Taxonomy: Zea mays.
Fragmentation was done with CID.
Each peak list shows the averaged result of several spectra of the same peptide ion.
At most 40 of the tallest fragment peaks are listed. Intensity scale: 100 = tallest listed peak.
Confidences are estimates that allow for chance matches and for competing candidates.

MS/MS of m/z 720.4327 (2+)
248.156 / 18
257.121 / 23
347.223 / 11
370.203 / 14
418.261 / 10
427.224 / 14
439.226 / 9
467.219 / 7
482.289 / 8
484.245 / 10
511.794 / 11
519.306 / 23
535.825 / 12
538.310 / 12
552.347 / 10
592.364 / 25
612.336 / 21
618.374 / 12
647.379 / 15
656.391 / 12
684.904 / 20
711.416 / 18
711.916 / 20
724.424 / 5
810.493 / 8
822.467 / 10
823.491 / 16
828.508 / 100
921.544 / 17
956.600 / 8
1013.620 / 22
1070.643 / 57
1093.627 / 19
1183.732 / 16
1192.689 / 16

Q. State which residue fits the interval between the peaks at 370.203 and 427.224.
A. Between the peaks lies a gap of 57.021, matching glycine (G), for which the residue mass is 57.021.

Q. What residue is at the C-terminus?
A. K, lysine.

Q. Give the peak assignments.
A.
248.16,y2
347.22,y3
418.26,y4
519.31,y5
618.37,y6
828.51,y8
956.60,y9
1013.62,y10
1070.64,y11
535.83,y11++
1183.73,y12
592.36,y12++
656.39,y13++
684.90,y14++
257.12,b3
370.20,b4
427.22,b5
484.25,b6
612.34,b7
822.47,b9
921.54,b10
511.79,b11++
1093.63,b12
1192.69,b13
647.38,b14++
810.49,y8-H2O
467.22,b6-NH3
538.31,b12-H2O++
711.42,precursor-H2O++
711.92,precursor-NH3++
482.29,int. PLVTA

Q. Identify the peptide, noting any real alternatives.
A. AGQLGGKPLVTAVTK 99%

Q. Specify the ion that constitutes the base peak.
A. m/z 828.508 is y8: the last 8 residues (PLVTAVTK), charge 1+.

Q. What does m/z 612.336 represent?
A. The ion at m/z 612.336 is b7, corresponding to the first 7 residues (AGQLGGK), charge 1+.